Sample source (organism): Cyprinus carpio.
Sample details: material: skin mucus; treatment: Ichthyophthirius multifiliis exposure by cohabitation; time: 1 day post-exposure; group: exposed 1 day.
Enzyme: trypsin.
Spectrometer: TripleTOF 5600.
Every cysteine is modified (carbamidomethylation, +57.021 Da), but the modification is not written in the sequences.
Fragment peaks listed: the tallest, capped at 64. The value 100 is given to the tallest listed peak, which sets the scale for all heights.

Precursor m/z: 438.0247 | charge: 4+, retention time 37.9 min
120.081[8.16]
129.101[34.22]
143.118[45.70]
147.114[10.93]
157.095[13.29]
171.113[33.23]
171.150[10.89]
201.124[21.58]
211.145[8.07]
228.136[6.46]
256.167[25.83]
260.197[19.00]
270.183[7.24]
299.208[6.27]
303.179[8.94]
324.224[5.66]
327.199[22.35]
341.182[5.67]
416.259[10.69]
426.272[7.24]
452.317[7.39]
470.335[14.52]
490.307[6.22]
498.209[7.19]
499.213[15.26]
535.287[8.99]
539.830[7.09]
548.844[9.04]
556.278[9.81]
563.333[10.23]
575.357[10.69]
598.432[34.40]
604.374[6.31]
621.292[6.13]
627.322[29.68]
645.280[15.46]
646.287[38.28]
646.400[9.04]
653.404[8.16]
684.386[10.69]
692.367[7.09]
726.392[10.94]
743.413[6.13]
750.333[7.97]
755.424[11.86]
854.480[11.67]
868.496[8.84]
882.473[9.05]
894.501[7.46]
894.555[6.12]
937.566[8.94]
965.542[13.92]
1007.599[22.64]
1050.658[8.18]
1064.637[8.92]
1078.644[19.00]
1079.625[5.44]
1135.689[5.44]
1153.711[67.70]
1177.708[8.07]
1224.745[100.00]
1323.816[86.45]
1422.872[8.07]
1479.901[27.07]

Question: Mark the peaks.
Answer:
y1-H2O 129.101
a2 143.118
y1 147.114
b2 171.113
internal PI 211.145
internal VAG 228.136
internal VVG 256.167
y2 260.197
b3 270.183
a4 299.208
b4 327.199
internal DKP 341.182
b5 426.272
y4 470.335
y10^2 548.844
y5 598.432
b8 653.404
y11-H2O 1135.689
y11 1153.711
y12 1224.745
y13 1323.816
y14 1422.872
y15 1479.901

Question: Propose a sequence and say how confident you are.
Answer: AVVGVVAGGGRIDKPILK
Match confidence: very high